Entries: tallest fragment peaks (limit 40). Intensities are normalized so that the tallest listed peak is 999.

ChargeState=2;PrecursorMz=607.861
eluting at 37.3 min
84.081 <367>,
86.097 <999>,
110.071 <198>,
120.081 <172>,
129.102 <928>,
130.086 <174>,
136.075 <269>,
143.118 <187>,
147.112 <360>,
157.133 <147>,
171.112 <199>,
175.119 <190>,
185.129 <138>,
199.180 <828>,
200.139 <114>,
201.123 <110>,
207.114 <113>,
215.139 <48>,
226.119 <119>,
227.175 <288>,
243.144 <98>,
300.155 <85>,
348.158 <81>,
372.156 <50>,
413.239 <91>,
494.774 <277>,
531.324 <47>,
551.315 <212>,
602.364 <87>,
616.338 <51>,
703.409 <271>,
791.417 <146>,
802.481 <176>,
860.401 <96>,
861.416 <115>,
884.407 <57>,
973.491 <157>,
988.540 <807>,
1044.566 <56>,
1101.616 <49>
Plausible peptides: {"IIGEVTAEKVR": "high"}
Mods: none
Elemental formula: C53H95N15O17
Calculated monoisotopic mass: 1213.7030 Da
Intensity explained: 59%
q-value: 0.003
Order not fixed by the main ion series: G3-E4, E8-V10
What each peak is: 84.08 K-NH3 immonium, 86.10 L/I immonium, 143.12 int. IG-CO, 171.11 int. IG, 175.12 y1, 199.18 a2, 201.12 int. VT, 227.18 b2, 300.16 int. IGE, 413.24 b4, 494.77 y9++, 531.32 y4, 551.32 y10++, 602.36 y5, 703.41 y6, 802.48 y7, 988.54 y9, 1101.62 y10

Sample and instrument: The digestion used trypsin.